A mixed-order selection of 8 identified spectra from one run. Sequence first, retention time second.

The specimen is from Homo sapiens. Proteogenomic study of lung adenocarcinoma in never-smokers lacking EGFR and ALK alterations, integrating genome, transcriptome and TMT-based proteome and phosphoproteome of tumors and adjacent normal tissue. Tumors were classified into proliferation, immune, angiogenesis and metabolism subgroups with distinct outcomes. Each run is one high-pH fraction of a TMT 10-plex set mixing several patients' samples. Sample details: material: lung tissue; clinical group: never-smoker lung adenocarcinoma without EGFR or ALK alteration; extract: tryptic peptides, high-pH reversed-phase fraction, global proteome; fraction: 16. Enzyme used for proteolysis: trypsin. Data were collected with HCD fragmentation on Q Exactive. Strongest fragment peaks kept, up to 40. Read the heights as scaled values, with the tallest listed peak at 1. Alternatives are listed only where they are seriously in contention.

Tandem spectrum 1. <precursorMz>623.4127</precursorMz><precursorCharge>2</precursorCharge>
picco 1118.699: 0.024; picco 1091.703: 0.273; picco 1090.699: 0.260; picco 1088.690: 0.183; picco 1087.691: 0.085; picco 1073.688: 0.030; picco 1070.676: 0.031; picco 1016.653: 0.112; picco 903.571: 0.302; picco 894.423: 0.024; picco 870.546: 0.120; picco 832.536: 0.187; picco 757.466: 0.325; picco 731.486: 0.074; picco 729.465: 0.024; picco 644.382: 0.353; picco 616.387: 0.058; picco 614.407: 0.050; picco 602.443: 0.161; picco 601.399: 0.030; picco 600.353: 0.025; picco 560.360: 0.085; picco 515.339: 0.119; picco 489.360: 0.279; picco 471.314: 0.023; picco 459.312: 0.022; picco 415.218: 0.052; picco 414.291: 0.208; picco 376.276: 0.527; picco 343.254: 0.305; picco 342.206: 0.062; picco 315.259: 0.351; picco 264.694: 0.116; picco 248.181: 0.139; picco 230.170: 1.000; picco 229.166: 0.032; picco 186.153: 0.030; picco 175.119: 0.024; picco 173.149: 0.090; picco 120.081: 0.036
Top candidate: (tmt)-IATELLK(tmt), probability 0.99
Fragment annotation:
picco 1118.699: 0.024 ?; picco 1091.703: 0.273 ?; picco 1090.699: 0.260 ?; picco 1088.690: 0.183 ?; picco 1087.691: 0.085 ?; picco 1073.688: 0.030 ?; picco 1070.676: 0.031 ?; picco 1016.653: 0.112 ?; picco 903.571: 0.302 y6; picco 894.423: 0.024 ?; picco 870.546: 0.120 b6; picco 832.536: 0.187 y5; picco 757.466: 0.325 b5; picco 731.486: 0.074 y4; picco 729.465: 0.024 ?; picco 644.382: 0.353 b4; picco 616.387: 0.058 a4; picco 614.407: 0.050 p-H2O++; picco 602.443: 0.161 y3; picco 601.399: 0.030 ?; picco 600.353: 0.025 ?; picco 560.360: 0.085 ?; picco 515.339: 0.119 b3; picco 489.360: 0.279 y2; picco 471.314: 0.023 ?; picco 459.312: 0.022 ?; picco 415.218: 0.052 internal ATEL; picco 414.291: 0.208 b2; picco 376.276: 0.527 y1; picco 343.254: 0.305 b1; picco 342.206: 0.062 ?; picco 315.259: 0.351 a1; picco 264.694: 0.116 ?; picco 248.181: 0.139 ?; picco 230.170: 1.000 tag ion; picco 229.166: 0.032 ?; picco 186.153: 0.030 ?; picco 175.119: 0.024 ?; picco 173.149: 0.090 ?; picco 120.081: 0.036 ?
tR = 150.1 min

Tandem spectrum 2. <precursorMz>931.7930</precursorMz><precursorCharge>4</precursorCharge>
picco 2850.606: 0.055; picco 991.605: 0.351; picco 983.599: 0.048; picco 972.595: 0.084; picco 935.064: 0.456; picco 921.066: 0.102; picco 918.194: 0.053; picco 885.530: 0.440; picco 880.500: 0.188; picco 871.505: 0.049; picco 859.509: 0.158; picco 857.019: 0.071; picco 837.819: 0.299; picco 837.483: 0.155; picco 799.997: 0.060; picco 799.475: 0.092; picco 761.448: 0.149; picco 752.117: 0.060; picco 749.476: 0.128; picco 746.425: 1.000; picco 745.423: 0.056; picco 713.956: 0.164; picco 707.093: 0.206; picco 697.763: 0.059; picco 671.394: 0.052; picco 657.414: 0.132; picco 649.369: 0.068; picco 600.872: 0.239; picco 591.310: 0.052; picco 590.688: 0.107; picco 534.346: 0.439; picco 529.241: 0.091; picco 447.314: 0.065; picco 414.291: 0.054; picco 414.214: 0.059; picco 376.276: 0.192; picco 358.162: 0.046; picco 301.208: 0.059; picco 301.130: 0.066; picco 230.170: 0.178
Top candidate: (tmt)-AIISNK(tmt)DILATNGVIHYIDELLIPDSAK(tmt), probability 0.99
Fragment annotation:
picco 2850.606: 0.055 ?; picco 991.605: 0.351 b15++; picco 983.599: 0.048 ?; picco 972.595: 0.084 y7; picco 935.064: 0.456 b14++; picco 921.066: 0.102 ?; picco 918.194: 0.053 b21+++; picco 885.530: 0.440 b13++; picco 880.500: 0.188 b20+++; picco 871.505: 0.049 ?; picco 859.509: 0.158 y6; picco 857.019: 0.071 b12++; picco 837.819: 0.299 b19+++ isotope; picco 837.483: 0.155 b19+++; picco 799.997: 0.060 b11++; picco 799.475: 0.092 ?; picco 761.448: 0.149 b17+++; picco 752.117: 0.060 ?; picco 749.476: 0.128 b10++; picco 746.425: 1.000 y5; picco 745.423: 0.056 ?; picco 713.956: 0.164 b9++; picco 707.093: 0.206 b16+++; picco 697.763: 0.059 ?; picco 671.394: 0.052 ?; picco 657.414: 0.132 b8++; picco 649.369: 0.068 y4; picco 600.872: 0.239 b7++; picco 591.310: 0.052 ?; picco 590.688: 0.107 ?; picco 534.346: 0.439 y3; picco 529.241: 0.091 internal HYID; picco 447.314: 0.065 y2; picco 414.291: 0.054 b2; picco 414.214: 0.059 internal IHY; picco 376.276: 0.192 y1; picco 358.162: 0.046 internal IDE; picco 301.208: 0.059 b1; picco 301.130: 0.066 internal HY; picco 230.170: 0.178 tag ion
tR = 179.1 min

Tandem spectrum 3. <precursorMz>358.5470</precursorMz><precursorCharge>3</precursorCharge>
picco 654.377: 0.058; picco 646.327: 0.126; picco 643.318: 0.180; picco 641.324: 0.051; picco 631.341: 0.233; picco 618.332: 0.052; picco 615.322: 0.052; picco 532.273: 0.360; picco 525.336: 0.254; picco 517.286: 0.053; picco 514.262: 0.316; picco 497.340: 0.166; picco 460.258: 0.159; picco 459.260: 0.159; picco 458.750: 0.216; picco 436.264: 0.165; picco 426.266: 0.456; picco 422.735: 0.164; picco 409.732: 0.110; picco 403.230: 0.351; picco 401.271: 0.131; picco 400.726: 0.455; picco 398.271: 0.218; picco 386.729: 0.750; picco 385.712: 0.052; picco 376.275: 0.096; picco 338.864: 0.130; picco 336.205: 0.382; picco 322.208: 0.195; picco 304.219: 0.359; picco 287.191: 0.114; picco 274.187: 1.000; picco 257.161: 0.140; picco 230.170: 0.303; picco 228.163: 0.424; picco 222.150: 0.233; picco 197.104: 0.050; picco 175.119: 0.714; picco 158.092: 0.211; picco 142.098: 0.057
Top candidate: (tmt)-GRVEEVR, probability 0.99
Fragment annotation:
picco 654.377: 0.058 b4-NH3; picco 646.327: 0.126 ?; picco 643.318: 0.180 ?; picco 641.324: 0.051 ?; picco 631.341: 0.233 y5; picco 618.332: 0.052 ?; picco 615.322: 0.052 ?; picco 532.273: 0.360 y4; picco 525.336: 0.254 b3-NH3; picco 517.286: 0.053 ?; picco 514.262: 0.316 y4-H2O; picco 497.340: 0.166 ?; picco 460.258: 0.159 ?; picco 459.260: 0.159 ?; picco 458.750: 0.216 ?; picco 436.264: 0.165 ?; picco 426.266: 0.456 b2-NH3; picco 422.735: 0.164 ?; picco 409.732: 0.110 ?; picco 403.230: 0.351 y3; picco 401.271: 0.131 ?; picco 400.726: 0.455 b5++; picco 398.271: 0.218 ?; picco 386.729: 0.750 ?; picco 385.712: 0.052 y6-NH3++; picco 376.275: 0.096 ?; picco 338.864: 0.130 ?; picco 336.205: 0.382 b4++; picco 322.208: 0.195 ?; picco 304.219: 0.359 ?; picco 287.191: 0.114 b1; picco 274.187: 1.000 y2; picco 257.161: 0.140 y2-NH3; picco 230.170: 0.303 tag ion; picco 228.163: 0.424 ?; picco 222.150: 0.233 b2++; picco 197.104: 0.050 ?; picco 175.119: 0.714 y1; picco 158.092: 0.211 y1-NH3; picco 142.098: 0.057 ?
tR = 64.8 min

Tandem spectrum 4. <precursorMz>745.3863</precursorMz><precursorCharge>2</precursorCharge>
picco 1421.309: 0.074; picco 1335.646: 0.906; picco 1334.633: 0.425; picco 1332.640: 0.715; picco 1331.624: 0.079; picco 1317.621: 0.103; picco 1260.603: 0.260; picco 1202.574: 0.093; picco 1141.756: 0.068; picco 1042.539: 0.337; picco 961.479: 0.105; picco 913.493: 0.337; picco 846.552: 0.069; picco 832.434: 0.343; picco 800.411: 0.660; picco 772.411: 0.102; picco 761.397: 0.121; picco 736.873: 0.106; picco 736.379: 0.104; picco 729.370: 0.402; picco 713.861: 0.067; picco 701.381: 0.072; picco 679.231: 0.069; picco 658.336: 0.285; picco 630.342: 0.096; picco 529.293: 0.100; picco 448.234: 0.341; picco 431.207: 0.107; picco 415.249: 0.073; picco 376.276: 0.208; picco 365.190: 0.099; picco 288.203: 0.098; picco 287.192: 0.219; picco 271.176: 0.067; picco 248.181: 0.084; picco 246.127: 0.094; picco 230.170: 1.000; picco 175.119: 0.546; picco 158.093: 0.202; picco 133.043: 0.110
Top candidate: (tmt)-GQNEAALEC(cam)LR, probability 0.99
Fragment annotation:
picco 1421.309: 0.074 ?; picco 1335.646: 0.906 ?; picco 1334.633: 0.425 ?; picco 1332.640: 0.715 ?; picco 1331.624: 0.079 ?; picco 1317.621: 0.103 ?; picco 1260.603: 0.260 ?; picco 1202.574: 0.093 b9; picco 1141.756: 0.068 ?; picco 1042.539: 0.337 b8; picco 961.479: 0.105 y8; picco 913.493: 0.337 b7; picco 846.552: 0.069 ?; picco 832.434: 0.343 y7; picco 800.411: 0.660 b6; picco 772.411: 0.102 a6; picco 761.397: 0.121 y6; picco 736.873: 0.106 p-NH3++; picco 736.379: 0.104 p-H2O++; picco 729.370: 0.402 b5; picco 713.861: 0.067 ?; picco 701.381: 0.072 a5; picco 679.231: 0.069 ?; picco 658.336: 0.285 b4; picco 630.342: 0.096 a4; picco 529.293: 0.100 b3; picco 448.234: 0.341 y3; picco 431.207: 0.107 y3-NH3; picco 415.249: 0.073 b2; picco 376.276: 0.208 ?; picco 365.190: 0.099 ?; picco 288.203: 0.098 y2; picco 287.192: 0.219 b1; picco 271.176: 0.067 y2-NH3; picco 248.181: 0.084 ?; picco 246.127: 0.094 ?; picco 230.170: 1.000 tag ion; picco 175.119: 0.546 y1; picco 158.093: 0.202 y1-NH3; picco 133.043: 0.110 immonium C(cam)
tR = 116.7 min

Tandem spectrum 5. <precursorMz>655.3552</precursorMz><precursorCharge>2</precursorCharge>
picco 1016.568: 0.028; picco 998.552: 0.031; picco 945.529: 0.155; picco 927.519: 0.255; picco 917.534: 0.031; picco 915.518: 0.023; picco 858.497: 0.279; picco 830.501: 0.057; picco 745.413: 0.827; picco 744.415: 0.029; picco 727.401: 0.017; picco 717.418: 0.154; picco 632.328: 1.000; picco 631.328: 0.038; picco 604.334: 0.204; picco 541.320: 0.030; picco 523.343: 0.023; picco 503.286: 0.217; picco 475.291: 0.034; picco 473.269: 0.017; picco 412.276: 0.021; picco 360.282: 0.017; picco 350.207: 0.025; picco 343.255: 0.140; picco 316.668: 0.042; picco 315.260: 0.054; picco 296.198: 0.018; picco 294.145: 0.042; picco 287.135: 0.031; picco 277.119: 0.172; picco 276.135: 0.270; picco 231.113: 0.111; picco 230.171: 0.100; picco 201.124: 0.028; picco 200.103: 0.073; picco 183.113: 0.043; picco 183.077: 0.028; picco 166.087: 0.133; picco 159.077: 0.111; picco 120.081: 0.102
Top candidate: (tmt)-LC(cam)ELLSAQF, probability 0.99
Fragment annotation:
picco 1016.568: 0.028 b7; picco 998.552: 0.031 b7-H2O; picco 945.529: 0.155 b6; picco 927.519: 0.255 b6-H2O; picco 917.534: 0.031 a6; picco 915.518: 0.023 ?; picco 858.497: 0.279 b5; picco 830.501: 0.057 a5; picco 745.413: 0.827 b4; picco 744.415: 0.029 ?; picco 727.401: 0.017 b4-H2O; picco 717.418: 0.154 a4; picco 632.328: 1.000 b3; picco 631.328: 0.038 ?; picco 604.334: 0.204 a3; picco 541.320: 0.030 ?; picco 523.343: 0.023 ?; picco 503.286: 0.217 b2; picco 475.291: 0.034 a2; picco 473.269: 0.017 ?; picco 412.276: 0.021 ?; picco 360.282: 0.017 ?; picco 350.207: 0.025 ?; picco 343.255: 0.140 b1; picco 316.668: 0.042 ?; picco 315.260: 0.054 a1; picco 296.198: 0.018 ?; picco 294.145: 0.042 y2; picco 287.135: 0.031 internal SAQ; picco 277.119: 0.172 y2-NH3; picco 276.135: 0.270 y2-H2O; picco 231.113: 0.111 ?; picco 230.171: 0.100 tag ion; picco 201.124: 0.028 internal LS; picco 200.103: 0.073 internal AQ; picco 183.113: 0.043 internal LS-H2O; picco 183.077: 0.028 ?; picco 166.087: 0.133 y1; picco 159.077: 0.111 internal SA; picco 120.081: 0.102 immonium F
tR = 179.5 min

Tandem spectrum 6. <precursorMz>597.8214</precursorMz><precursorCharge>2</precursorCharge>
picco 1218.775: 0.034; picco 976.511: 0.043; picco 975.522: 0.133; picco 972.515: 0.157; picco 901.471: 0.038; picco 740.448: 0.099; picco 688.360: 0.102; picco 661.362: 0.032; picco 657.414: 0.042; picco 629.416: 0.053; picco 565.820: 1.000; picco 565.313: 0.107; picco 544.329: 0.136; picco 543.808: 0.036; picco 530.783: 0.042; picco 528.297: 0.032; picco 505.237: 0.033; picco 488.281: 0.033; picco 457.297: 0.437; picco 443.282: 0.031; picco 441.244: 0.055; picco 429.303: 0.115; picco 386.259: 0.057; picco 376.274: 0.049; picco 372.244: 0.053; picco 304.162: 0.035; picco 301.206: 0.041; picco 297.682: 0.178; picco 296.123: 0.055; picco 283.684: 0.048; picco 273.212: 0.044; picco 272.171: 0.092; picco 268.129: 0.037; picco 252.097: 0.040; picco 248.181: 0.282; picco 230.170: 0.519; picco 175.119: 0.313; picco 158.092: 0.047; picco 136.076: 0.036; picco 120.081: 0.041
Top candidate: (tmt)-AAATLM(ox)SER, probability 0.99
Fragment annotation:
picco 1218.775: 0.034 ?; picco 976.511: 0.043 ?; picco 975.522: 0.133 ?; picco 972.515: 0.157 ?; picco 901.471: 0.038 ?; picco 740.448: 0.099 b6-CH4SO; picco 688.360: 0.102 y6-CH4SO; picco 661.362: 0.032 ?; picco 657.414: 0.042 b5; picco 629.416: 0.053 a5; picco 565.820: 1.000 p-CH4SO++; picco 565.313: 0.107 ?; picco 544.329: 0.136 b4; picco 543.808: 0.036 ?; picco 530.783: 0.042 ?; picco 528.297: 0.032 ?; picco 505.237: 0.033 ?; picco 488.281: 0.033 ?; picco 457.297: 0.437 ?; picco 443.282: 0.031 b3; picco 441.244: 0.055 ?; picco 429.303: 0.115 ?; picco 386.259: 0.057 ?; picco 376.274: 0.049 ?; picco 372.244: 0.053 b2; picco 304.162: 0.035 y2; picco 301.206: 0.041 b1; picco 297.682: 0.178 ?; picco 296.123: 0.055 ?; picco 283.684: 0.048 ?; picco 273.212: 0.044 a1; picco 272.171: 0.092 ?; picco 268.129: 0.037 ?; picco 252.097: 0.040 ?; picco 248.181: 0.282 ?; picco 230.170: 0.519 tag ion; picco 175.119: 0.313 y1; picco 158.092: 0.047 y1-NH3; picco 136.076: 0.036 ?; picco 120.081: 0.041 ?
tR = 96.4 min

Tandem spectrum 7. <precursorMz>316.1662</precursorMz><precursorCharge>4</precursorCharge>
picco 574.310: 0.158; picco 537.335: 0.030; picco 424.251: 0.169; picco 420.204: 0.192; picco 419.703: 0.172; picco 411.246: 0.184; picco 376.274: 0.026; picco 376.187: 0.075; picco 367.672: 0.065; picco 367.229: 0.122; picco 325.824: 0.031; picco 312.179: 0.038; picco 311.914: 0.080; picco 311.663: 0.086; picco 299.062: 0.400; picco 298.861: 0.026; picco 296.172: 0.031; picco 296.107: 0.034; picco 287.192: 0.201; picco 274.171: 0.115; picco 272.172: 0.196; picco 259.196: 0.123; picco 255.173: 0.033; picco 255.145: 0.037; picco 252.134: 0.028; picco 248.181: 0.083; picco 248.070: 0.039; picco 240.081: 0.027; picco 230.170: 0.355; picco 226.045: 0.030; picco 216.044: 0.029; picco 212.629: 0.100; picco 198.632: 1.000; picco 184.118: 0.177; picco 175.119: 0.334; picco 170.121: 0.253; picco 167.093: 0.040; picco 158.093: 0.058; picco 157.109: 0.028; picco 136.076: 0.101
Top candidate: (tmt)-GHSC(cam)YRPR, probability 0.99
Fragment annotation:
picco 574.310: 0.158 y4-NH3; picco 537.335: 0.030 ?; picco 424.251: 0.169 b2; picco 420.204: 0.192 ?; picco 419.703: 0.172 y6++; picco 411.246: 0.184 y3-NH3; picco 376.274: 0.026 ?; picco 376.187: 0.075 y5++; picco 367.672: 0.065 y5-NH3++; picco 367.229: 0.122 ?; picco 325.824: 0.031 y7+++; picco 312.179: 0.038 ?; picco 311.914: 0.080 p-H2O++++ isotope; picco 311.663: 0.086 p-H2O++++; picco 299.062: 0.400 ?; picco 298.861: 0.026 ?; picco 296.172: 0.031 y4++; picco 296.107: 0.034 ?; picco 287.192: 0.201 b1; picco 274.171: 0.115 ?; picco 272.172: 0.196 y2; picco 259.196: 0.123 a1; picco 255.173: 0.033 ?; picco 255.145: 0.037 y2-NH3; picco 252.134: 0.028 ?; picco 248.181: 0.083 ?; picco 248.070: 0.039 internal SC(cam); picco 240.081: 0.027 ?; picco 230.170: 0.355 tag ion; picco 226.045: 0.030 ?; picco 216.044: 0.029 ?; picco 212.629: 0.100 b2++; picco 198.632: 1.000 ?; picco 184.118: 0.177 ?; picco 175.119: 0.334 y1; picco 170.121: 0.253 ?; picco 167.093: 0.040 ?; picco 158.093: 0.058 y1-NH3; picco 157.109: 0.028 y1-H2O; picco 136.076: 0.101 immonium Y
tR = 51.2 min

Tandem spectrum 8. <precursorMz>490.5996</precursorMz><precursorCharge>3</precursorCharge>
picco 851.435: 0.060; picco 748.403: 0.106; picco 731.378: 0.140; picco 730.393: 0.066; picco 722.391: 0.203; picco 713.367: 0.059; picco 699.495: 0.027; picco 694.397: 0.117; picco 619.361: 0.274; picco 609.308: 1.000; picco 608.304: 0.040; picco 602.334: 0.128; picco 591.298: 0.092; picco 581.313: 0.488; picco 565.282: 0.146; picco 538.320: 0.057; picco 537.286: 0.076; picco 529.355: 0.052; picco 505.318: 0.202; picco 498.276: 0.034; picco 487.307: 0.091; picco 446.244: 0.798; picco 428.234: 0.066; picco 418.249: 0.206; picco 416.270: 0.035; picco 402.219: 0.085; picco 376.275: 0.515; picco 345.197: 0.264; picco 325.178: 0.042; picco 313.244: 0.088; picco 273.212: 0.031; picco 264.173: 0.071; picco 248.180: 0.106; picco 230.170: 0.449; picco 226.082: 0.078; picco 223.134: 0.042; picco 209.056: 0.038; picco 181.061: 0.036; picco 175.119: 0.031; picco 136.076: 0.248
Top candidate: (tmt)-DTYIENEK(tmt), probability 0.99
Fragment annotation:
picco 851.435: 0.060 b5; picco 748.403: 0.106 y4; picco 731.378: 0.140 y4-NH3; picco 730.393: 0.066 y4-H2O; picco 722.391: 0.203 b4; picco 713.367: 0.059 ?; picco 699.495: 0.027 ?; picco 694.397: 0.117 a4; picco 619.361: 0.274 y3; picco 609.308: 1.000 b3; picco 608.304: 0.040 ?; picco 602.334: 0.128 y3-NH3; picco 591.298: 0.092 b3-H2O; picco 581.313: 0.488 a3; picco 565.282: 0.146 ?; picco 538.320: 0.057 ?; picco 537.286: 0.076 ?; picco 529.355: 0.052 ?; picco 505.318: 0.202 y2; picco 498.276: 0.034 ?; picco 487.307: 0.091 y2-H2O; picco 446.244: 0.798 b2; picco 428.234: 0.066 b2-H2O; picco 418.249: 0.206 a2; picco 416.270: 0.035 ?; picco 402.219: 0.085 ?; picco 376.275: 0.515 y1; picco 345.197: 0.264 b1; picco 325.178: 0.042 ?; picco 313.244: 0.088 ?; picco 273.212: 0.031 ?; picco 264.173: 0.071 ?; picco 248.180: 0.106 ?; picco 230.170: 0.449 tag ion; picco 226.082: 0.078 ?; picco 223.134: 0.042 ?; picco 209.056: 0.038 ?; picco 181.061: 0.036 ?; picco 175.119: 0.031 ?; picco 136.076: 0.248 immonium Y
tR = 111.9 min